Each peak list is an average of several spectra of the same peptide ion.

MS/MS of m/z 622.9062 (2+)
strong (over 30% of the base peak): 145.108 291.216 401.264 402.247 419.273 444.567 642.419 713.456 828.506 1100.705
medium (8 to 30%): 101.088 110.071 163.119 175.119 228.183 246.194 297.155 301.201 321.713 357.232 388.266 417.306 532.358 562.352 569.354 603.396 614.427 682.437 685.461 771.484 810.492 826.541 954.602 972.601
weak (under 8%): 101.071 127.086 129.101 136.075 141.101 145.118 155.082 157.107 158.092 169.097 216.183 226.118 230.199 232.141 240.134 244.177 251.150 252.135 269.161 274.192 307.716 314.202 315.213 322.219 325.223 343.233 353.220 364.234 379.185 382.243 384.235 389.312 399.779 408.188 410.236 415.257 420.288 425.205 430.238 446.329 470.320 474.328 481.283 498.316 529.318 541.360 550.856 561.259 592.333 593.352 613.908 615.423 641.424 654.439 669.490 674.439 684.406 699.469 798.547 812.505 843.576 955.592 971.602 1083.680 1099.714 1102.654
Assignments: 291.216 = y1 +K(itraq4) | 419.273 = y2 +Q | 532.358 = y3 +I | 603.396 = y4 +A | 674.439 = y5 +A | 771.484 = y6 +P | 828.506 = y7 +G | 417.306 = b1 +(itraq4)-K(itraq4) | 474.328 = b2 +G | 642.419 = b4 +PA | 321.713 = b4(2+) | 713.456 = b5 +A | 357.232 = b5(2+) | 826.541 = b6 +I | 954.602 = b7 +Q | 274.192 = y1-NH3 | 401.264 = y2-H2O | 402.247 = y2-NH3 | 389.312 = a1 | 446.329 = a2 | 614.427 = a4 | 685.461 = a5 | 798.547 = a6 | 613.908 = prec-H2O(2+) | 127.086 = internal-GP-CO | 141.101 = internal-PA-CO | 155.082 = internal-GP | 169.097 = internal-PA | 226.118 = internal-GPA | 240.134 = internal-PAA | 297.155 = internal-GPAA | 353.220 = internal-PAAI | 481.283 = internal-PAAIQ | 101.071 = immonium Q | 145.108 = intact tag | 322.219 = b4(2+) 13C | 615.423 = a4 13C | 955.592 = b7 13C
Leading candidate: (itraq4)-K(itraq4)GPAAIQK(itraq4)
Assignment confidence: near certain
Modifications: an iTRAQ 4-plex tag on the N-terminus, an iTRAQ 4-plex tag on K1 and an iTRAQ 4-plex tag on K8
Monoisotopic mass: 1243.7978 Da

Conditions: The specimen is from Arabidopsis thaliana. Dissociation method: HCD.